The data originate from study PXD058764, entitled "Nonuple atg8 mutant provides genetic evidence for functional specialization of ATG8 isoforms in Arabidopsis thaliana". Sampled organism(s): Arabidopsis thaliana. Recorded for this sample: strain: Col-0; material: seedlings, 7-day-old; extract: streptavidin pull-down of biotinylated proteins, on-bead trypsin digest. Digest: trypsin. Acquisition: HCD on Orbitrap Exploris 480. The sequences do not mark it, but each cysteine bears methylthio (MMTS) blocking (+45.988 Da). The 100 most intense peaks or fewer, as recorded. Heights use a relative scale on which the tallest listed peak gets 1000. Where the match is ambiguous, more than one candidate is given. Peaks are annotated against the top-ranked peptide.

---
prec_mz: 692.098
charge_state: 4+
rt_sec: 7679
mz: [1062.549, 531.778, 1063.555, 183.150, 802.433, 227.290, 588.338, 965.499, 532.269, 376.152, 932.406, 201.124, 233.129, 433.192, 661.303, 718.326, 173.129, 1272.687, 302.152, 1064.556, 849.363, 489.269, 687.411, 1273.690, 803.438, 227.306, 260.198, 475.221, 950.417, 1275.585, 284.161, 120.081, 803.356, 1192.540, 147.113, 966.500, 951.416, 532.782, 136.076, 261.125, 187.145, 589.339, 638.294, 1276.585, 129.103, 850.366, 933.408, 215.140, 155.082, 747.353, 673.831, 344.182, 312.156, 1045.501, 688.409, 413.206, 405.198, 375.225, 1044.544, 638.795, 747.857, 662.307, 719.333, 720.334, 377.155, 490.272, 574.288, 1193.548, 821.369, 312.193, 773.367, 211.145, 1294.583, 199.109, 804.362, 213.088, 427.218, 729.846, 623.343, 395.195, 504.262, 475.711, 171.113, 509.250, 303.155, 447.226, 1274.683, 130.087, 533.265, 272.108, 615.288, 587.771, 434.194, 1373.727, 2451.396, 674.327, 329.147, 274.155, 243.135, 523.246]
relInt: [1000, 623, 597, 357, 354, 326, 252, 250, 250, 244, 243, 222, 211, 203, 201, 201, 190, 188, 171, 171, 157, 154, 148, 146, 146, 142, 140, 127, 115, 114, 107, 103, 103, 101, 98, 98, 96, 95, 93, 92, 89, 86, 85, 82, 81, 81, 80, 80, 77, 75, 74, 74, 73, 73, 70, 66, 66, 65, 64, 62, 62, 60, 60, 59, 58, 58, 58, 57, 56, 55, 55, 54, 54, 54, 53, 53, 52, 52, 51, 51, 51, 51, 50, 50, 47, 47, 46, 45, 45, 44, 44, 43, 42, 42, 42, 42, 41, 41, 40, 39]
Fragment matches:
- 147.113: y(1)
- 260.198: y(2)
- 375.225: y(3)
- 489.269: y(4)
- 588.338: y(5)
- 687.411: y(6)
- 802.433: y(7)
- 965.499: y(8)
- 1062.549: y(9)
- 531.778: y(9)^2+
- 1272.687: y(11)
- 1373.727: y(12)
- 155.082: b(2)
- 302.152: b(3)
- 433.192: b(4)
- 661.303: b(6)
- 718.326: b(7)
- 849.363: b(8)
- 950.417: b(9)
- 1192.540: b(11)
- 129.103: y(1)-18
- 130.087: y(1)-17
- 1044.544: y(9)-18
- 932.406: b(9)-18
- 1275.585: b(12)-18
- 274.155: a(3)
- 405.198: a(4)
- 821.369: a(8)
- 171.113: internal-TP-28
- 173.129: internal-TV-28
- 183.150: internal-PI-28
- 187.145: internal-TL-28
- 199.109: internal-TP
- 201.124: internal-TV
- 211.145: internal-PI
- 215.140: internal-TL
- 233.129: internal-PY-28
- 243.135: internal-LE
- 261.125: internal-PY
- 312.193: internal-TPI
- 329.147: internal-VND
- 344.182: internal-TLE
- 376.152: internal-PYD
- 475.221: internal-MTLE
- 574.288: internal-PYDVV
- 120.081: F immonium
- 136.076: Y immonium
- 303.155: b(3) 13C
- 377.155: internal-PYD 13C
- 434.194: b(4) 13C
- 490.272: y(4) 13C
- 589.339: y(5) 13C
- 662.307: b(6) 13C
- 688.409: y(6) 13C
- 719.333: b(7) 13C
- 803.438: y(7) 13C
- 850.366: b(8) 13C
- 933.408: b(9)-18 13C
- 951.416: b(9) 13C
- 966.500: y(8) 13C
- 1063.555: y(9) 13C
- 1064.556: y(9) 13C2
- 1193.548: b(11) 13C
- 1273.690: y(11) 13C
- 1274.683: y(11) 13C2
- 1276.585: b(12)-18 13C
Shortlist:
1. PGFMVEGMTLETVTPIPYDVVNDLK | 0.99
PTMs: none
Calculated mass: 2764.3703 Da
Intensity explained: 79%
Bonds covered: 19 of 24
Measured neutral mass: 2764.363 Da